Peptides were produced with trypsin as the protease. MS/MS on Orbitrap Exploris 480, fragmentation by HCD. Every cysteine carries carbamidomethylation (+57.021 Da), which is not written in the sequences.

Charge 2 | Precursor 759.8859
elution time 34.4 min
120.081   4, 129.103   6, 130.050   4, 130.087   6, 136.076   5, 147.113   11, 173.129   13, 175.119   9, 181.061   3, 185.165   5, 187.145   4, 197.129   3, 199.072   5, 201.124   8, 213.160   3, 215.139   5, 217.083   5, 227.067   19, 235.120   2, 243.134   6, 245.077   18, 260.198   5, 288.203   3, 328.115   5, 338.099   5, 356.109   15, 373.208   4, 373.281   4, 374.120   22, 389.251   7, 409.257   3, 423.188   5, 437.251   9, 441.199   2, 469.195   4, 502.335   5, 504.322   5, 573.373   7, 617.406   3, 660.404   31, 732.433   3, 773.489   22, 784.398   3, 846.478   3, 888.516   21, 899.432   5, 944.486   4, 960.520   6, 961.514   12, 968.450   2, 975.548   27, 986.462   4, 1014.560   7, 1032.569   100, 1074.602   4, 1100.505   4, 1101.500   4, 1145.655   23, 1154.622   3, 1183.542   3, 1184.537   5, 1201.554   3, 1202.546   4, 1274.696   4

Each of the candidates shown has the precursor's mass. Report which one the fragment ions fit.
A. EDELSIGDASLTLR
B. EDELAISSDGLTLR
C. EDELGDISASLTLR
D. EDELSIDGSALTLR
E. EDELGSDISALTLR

Best fit: E

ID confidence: 0.99
Labelled peaks:
- int(IS-CO), 173.129
- y1, 175.119
- int(LT-CO), 187.145
- int(LT-H2O), 197.129
- int(IS), 201.124
- int(LT), 215.139
- a2, 217.083
- b2-H2O, 227.067
- int(EL), 243.134
- b2, 245.077
- y2, 288.203
- b3-H2O, 356.109
- int(SALT), 373.208
- b3, 374.120
- y3, 389.251
- b4-H2O, 469.195
- y4, 502.335
- y5, 573.373
- y6, 660.404
- y7, 773.489
- y8, 888.516
- y9, 975.548
- y10-H2O, 1014.560
- y10, 1032.569
- y11, 1145.655
- y12, 1274.696